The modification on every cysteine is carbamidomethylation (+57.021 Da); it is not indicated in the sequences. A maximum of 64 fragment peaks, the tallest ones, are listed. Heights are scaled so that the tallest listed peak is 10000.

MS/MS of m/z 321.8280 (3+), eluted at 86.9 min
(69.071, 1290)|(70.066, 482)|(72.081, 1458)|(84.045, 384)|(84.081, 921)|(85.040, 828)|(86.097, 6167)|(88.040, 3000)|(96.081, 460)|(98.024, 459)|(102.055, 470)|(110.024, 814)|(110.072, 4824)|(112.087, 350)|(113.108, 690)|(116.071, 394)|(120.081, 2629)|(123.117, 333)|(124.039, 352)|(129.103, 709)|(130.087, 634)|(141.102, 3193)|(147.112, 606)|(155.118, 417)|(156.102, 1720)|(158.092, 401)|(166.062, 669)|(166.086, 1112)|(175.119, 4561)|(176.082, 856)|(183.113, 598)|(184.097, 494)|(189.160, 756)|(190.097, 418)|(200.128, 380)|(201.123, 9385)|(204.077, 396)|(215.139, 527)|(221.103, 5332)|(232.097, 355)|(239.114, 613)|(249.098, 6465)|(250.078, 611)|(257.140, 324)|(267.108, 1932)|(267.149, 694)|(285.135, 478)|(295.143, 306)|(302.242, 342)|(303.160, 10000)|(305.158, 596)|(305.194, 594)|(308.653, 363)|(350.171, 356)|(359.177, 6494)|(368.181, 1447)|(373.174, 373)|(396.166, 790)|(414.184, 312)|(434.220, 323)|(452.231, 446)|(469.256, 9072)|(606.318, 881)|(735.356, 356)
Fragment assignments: [(201.123, "a2"), (469.256, "y3"), (359.177, "y5-H2O++"), (249.098, "int. EH-H2O"), (86.097, "imm. L/I"), (110.072, "imm. H"), (175.119, "y1"), (88.040, "a1"), (120.081, "imm. F"), (267.108, "int. EH"), (368.181, "y5++"), (606.318, "y4"), (267.149, "int. FF-CO"), (239.114, "int. EH-CO"), (305.158, "y2-NH3"), (285.135, "int. HF"), (102.055, "imm. E"), (452.231, "y3-NH3"), (158.092, "y1-NH3"), (84.045, "imm. E-H2O"), (735.356, "y5"), (112.087, "imm. R-NH3"), (257.140, "int. HF-CO"), (295.143, "int. FF")]
Proposed sequence: DIEHFFR (95%)
Modifications: none | Formula: C45H62N12O12 | Calculated mass: 962.4610 Da | Cleavages seen: 4 of 6 | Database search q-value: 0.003 | Source protein: Probable splicing factor, arginine/serine-rich 1 (rsp-1, Q23121) | Neutral mass: 962.462 Da | Residues the ladder does not order: D1-I2

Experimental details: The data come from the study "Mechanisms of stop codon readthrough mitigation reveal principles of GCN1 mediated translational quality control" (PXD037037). Species in the dataset: Caenorhabditis elegans and Homo sapiens. The enzyme used for digestion was trypsin. Tandem mass spectra were obtained on Q Exactive HF by means of HCD fragmentation.